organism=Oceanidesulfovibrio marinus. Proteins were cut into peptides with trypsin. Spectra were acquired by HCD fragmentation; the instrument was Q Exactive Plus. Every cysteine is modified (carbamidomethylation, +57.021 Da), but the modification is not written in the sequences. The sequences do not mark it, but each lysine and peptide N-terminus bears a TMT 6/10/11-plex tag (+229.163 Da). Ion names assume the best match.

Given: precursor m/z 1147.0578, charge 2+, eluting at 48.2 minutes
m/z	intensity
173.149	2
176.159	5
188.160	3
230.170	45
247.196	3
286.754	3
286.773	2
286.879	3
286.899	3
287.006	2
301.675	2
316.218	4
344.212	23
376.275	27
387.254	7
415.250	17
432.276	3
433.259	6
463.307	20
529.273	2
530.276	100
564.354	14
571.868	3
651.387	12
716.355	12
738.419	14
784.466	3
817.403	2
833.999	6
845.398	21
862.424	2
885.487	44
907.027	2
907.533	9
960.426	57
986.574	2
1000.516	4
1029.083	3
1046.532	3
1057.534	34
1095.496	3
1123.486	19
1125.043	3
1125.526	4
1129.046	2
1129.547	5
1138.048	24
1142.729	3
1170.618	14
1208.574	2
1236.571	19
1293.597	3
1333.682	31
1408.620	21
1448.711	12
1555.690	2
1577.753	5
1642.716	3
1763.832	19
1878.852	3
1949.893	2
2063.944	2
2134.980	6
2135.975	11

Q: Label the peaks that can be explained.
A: 530.276 = b3, 960.426 = b6, 230.170 = tag ion, 885.487 = y6, 1057.534 = y8, 1333.682 = y10, 376.275 = y1, 1138.048 = precursor-H2O++, 344.212 = b1, 845.398 = b5, 1408.620 = b10, 463.307 = y2, 1236.571 = b8, 1123.486 = b7, 1763.832 = y13, 415.250 = b2, 738.419 = y5, 1170.618 = y9, 564.354 = y3, 651.387 = y4, 716.355 = b4, 1448.711 = y11, 387.254 = a2, 1577.753 = y12, 1000.516 = y7, 316.218 = a1, 1293.597 = b9, 1642.716 = b12, 1878.852 = y14, 1095.496 = a7, 529.273 = y8++, 1949.893 = y15, 1555.690 = b11, 817.403 = a5, 1208.574 = a8

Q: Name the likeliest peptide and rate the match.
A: NADWEDYIGDFSSTSK, 99%

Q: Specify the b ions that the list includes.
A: b1, b2, b3, b4, b5, b6, b7, b8, b9, b10, b11 and b12.

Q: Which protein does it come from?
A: RNA polymerase factor sigma-54 (rpoN, A0A6P1ZBH7), residues 80 to 95.